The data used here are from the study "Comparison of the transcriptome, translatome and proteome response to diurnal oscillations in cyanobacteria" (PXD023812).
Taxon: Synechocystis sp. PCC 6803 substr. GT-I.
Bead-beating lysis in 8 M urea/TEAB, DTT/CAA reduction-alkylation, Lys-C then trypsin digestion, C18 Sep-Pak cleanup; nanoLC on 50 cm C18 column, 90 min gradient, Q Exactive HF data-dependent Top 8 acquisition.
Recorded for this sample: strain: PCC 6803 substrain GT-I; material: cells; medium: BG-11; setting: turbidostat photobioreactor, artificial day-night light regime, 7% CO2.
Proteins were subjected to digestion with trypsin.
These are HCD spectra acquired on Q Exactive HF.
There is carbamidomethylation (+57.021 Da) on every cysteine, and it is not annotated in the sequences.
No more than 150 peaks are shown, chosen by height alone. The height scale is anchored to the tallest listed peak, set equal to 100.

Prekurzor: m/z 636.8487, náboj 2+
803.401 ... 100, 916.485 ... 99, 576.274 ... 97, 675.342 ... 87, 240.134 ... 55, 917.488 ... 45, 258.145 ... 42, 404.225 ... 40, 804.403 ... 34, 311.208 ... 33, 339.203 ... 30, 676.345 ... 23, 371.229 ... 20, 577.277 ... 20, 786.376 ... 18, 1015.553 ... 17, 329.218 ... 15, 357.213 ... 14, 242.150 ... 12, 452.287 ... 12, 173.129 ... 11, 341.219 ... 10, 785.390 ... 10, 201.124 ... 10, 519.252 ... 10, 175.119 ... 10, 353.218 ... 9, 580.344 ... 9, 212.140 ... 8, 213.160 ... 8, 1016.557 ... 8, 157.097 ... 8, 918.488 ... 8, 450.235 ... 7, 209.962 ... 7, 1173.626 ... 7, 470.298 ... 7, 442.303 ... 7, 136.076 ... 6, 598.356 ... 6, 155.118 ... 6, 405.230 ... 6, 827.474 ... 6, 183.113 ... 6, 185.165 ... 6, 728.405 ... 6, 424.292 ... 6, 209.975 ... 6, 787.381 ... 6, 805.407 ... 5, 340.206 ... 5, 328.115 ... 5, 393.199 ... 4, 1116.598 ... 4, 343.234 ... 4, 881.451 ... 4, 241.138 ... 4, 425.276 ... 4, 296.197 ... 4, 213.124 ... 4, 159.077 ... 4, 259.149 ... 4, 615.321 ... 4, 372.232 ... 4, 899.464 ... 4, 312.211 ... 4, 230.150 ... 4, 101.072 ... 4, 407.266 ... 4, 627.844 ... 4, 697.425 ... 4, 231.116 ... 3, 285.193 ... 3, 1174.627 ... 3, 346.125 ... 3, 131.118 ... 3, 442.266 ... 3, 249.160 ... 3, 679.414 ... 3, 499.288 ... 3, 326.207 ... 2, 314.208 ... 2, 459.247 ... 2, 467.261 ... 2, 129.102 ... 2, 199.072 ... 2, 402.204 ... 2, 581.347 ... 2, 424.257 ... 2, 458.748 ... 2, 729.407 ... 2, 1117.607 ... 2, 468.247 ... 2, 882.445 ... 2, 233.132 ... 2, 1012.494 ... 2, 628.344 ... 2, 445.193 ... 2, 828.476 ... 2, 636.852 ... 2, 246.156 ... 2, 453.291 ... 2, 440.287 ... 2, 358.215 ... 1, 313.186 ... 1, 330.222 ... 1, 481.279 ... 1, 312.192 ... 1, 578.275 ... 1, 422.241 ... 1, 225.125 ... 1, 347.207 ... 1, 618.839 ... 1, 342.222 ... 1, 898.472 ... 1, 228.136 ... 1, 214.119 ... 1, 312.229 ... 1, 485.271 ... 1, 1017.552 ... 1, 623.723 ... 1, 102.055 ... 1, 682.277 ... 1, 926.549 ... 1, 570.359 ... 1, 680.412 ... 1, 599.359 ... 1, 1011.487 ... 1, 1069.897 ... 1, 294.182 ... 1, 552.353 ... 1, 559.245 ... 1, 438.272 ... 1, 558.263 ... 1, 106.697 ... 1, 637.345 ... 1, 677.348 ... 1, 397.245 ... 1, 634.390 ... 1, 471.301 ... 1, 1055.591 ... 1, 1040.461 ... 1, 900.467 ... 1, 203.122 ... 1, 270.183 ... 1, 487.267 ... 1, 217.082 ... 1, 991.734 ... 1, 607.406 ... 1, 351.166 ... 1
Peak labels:
803.401	y8
916.485	y9
576.274	y6
675.342	y7
240.134	b3-H2O
917.488	y9 13C
258.145	b3
404.225	y4
804.403	y8 13C
339.203	b4-H2O
676.345	y7 13C
371.229	int(GTVL)
577.277	y6 13C
786.376	y8-NH3
1015.553	y10
329.218	a4
357.213	b4
242.150	int(LQ)
452.287	b5-H2O
173.129	int(TV-CO)
341.219	int(VLQ)
785.390	y8-H2O
201.124	int(TV)
519.252	y5
175.119	y1
580.344	b6-H2O
213.160	int(VL)
1016.557	y10 13C
157.097	b2
918.488	y9 13C2
450.235	y9-NH3²⁺
1173.626	y12
470.298	b5
442.303	a5
598.356	b6
405.230	y4 13C
183.113	int(TV-H2O)
185.165	int(VL-CO)
787.381	y8-NH3 13C
805.407	y8 13C2
340.206	b4-H2O 13C
393.199	y8-H2O²⁺
1116.598	y11
241.138	b3-H2O 13C
296.197	int(TVL-H2O)
159.077	int(GT)
259.149	b3 13C
372.232	int(GTVL) 13C
899.464	y9-NH3
230.150	a3
101.072	Q immonium
627.844	precursor-H2O²⁺
697.425	b7
1174.627	y12 13C
442.266	int(TVLQ)
679.414	b7-H2O
314.208	int(TVL)
459.247	y9²⁺ 13C
129.102	a2
402.204	y8²⁺
581.347	b6-H2O 13C
458.748	y9²⁺
1117.607	y11 13C
628.344	precursor-H2O²⁺ 13C
636.852	precursor²⁺
246.156	y2
453.291	b5-H2O 13C
440.287	int(VLQV)
358.215	b4 13C
330.222	a4 13C
578.275	y6 13C2
347.207	y3
342.222	int(VLQ) 13C
898.472	y9-H2O
228.136	int(QV)
1017.552	y10 13C2
570.359	a6
680.412	b7-H2O 13C
599.359	b6 13C
559.245	y6-NH3
558.263	y6-H2O
677.348	y7 13C2
471.301	b5 13C
900.467	y9-NH3 13C
Peptide matches:
  VGTVLQVGDGTAR, probability 99%
PTMs: none | Chemical formula: C53H93N17O19 | Calculated mass: 1271.6834 Da | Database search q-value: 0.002 | Protein match: ATP synthase subunit alpha (atpA, P27179) | Location: 29-41 | Termini: one end was not made by the enzyme | Residues the ladder does not order: none